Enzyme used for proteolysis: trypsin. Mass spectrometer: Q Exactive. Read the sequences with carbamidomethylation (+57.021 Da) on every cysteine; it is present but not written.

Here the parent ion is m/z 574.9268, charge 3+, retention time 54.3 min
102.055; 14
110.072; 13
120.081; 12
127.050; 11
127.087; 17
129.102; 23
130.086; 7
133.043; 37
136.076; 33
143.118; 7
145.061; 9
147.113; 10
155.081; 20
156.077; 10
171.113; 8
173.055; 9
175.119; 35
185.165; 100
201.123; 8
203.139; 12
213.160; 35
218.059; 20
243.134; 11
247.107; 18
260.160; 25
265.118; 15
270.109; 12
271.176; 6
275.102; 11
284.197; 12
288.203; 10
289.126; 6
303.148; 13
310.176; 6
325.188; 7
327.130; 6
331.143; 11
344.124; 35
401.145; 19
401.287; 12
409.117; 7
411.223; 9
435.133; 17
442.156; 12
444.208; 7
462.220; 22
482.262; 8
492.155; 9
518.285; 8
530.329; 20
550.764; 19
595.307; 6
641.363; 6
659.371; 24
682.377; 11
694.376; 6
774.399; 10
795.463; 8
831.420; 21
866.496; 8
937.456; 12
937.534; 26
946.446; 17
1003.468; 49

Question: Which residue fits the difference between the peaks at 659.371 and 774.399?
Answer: Subtraction gives 115.028, which matches the residue mass of aspartate (D) (115.027).

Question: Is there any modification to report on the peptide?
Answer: Negative.

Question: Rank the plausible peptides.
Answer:
  EYCGIPGDGDEELLR [0.99]

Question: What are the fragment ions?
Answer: 102.06 -> a1, 133.04 -> immonium C(cam), 136.08 -> immonium Y, 175.12 -> y1, 265.12 -> a2, 270.11 -> int(PGD), 271.18 -> y2-NH3, 275.10 -> b2-H2O, 288.20 -> y2, 325.19 -> int(GIPG), 327.13 -> int(PGDG), 331.14 -> int(CGI), 401.29 -> y3, 435.13 -> b3-H2O, 442.16 -> int(PGDGD), 492.16 -> b4-H2O, 530.33 -> y4, 550.76 -> y10 2+, 641.36 -> y5-H2O, 659.37 -> y5, 774.40 -> y6, 831.42 -> y7, 946.45 -> y8, 1003.47 -> y9
Probable second peptide in the scan: IVAALSIATYK/2 at m/z 575.35, with 147.11 -> y1, 213.16 -> b2, 284.20 -> b3, 310.18 -> y2, 411.22 -> y3, 482.26 -> y4, 682.38 -> y6, 795.46 -> y7, 866.50 -> y8, 937.53 -> y9